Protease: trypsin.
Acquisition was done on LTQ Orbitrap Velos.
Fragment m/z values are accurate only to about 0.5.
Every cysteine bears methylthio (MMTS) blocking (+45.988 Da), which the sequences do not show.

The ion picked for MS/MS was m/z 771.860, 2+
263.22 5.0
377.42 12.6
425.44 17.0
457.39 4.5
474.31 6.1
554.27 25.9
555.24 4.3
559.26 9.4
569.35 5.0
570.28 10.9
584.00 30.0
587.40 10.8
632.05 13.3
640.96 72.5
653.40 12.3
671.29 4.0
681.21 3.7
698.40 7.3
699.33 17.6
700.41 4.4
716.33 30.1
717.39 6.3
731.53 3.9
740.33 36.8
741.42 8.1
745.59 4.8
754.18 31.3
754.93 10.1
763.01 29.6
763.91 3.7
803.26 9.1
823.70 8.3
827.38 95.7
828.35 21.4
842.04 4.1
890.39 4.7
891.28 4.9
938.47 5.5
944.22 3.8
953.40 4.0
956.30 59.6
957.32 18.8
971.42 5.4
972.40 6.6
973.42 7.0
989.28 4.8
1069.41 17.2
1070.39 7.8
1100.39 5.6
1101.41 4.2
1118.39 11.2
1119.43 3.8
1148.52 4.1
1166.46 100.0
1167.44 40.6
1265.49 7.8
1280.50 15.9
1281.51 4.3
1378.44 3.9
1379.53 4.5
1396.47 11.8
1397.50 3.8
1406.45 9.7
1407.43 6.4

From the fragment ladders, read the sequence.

Precursor m/z 771.860 at 2+ works out to 1541.705 Da neutral mass.

y series, C-terminal end first, starting from the mass of water plus a proton (19.018):
y 425.44: +406.42 = residues left unassigned
y 554.27: +128.83 = E
y 653.40: +99.13 = V
y 740.33: +86.93 = S
y 827.38: +87.05 = S
y 956.30: +128.92 = E
y 1069.41: +113.11 = L/I
y 1166.46: +97.05 = P
y 1280.50: +114.04 = N
What remains between the final y ion and the whole peptide (MH+)? 262.21 = residues left unassigned

The b series is read from the N-terminus and starts from a proton (1.007):
b 263.22: +262.21 = residues left unassigned
b 377.42: +114.20 = N
b 474.31: +96.89 = P
b 587.40: +113.09 = L/I
b 716.33: +128.93 = E
b 803.26: +86.93 = S
b 890.39: +87.13 = S
b 989.28: +98.89 = V
b 1118.39: +129.11 = E
b 1265.49: +147.10 = F
b 1396.47: +130.98 = M
Subtracting water and the last b ion from MH+: 128.23 = K/Q

Result: <262.21>NPLESSVEFM(K/Q), incomplete where a mass is shown. Leu and Ile weigh the same, so both are written L.

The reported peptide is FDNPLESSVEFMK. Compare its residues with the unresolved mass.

The gap of 262.21 is FD, calculated 262.095.
Peptide mass: 1541.707 Da (calculated).

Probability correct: 99%
Peak identities:
- b2, 263.22
- b3, 377.42
- y3, 425.44
- b4, 474.31
- y4, 554.27
- y4 iso1, 555.24
- a5, 559.26
- b5-H2O, 569.35
- b5-NH3, 570.28
- y10++, 584.00
- b5, 587.40
- y11-H2O++, 632.05
- y11++, 640.96
- y5, 653.40
- b6-NH3, 699.33
- b6-NH3 iso1, 700.41
- b6, 716.33
- b6 iso1, 717.39
- y6, 740.33
- y6 iso1, 741.42
- prec-H2O++, 763.01
- b7, 803.26
- y7, 827.38
- y7 iso1, 828.35
- b8, 890.39
- y8-H2O, 938.47
- y8, 956.30
- y8 iso1, 957.32
- b9-H2O, 971.42
- b9-NH3, 972.40
- b9, 989.28
- y9, 1069.41
- y9 iso1, 1070.39
- b10-H2O, 1100.39
- b10, 1118.39
- b10 iso1, 1119.43
- y10-H2O, 1148.52
- y10, 1166.46
- y10 iso1, 1167.44
- b11, 1265.49
- y11, 1280.50
- y11 iso1, 1281.51
- b12-NH3, 1379.53
- b12, 1396.47
- b12 iso1, 1397.50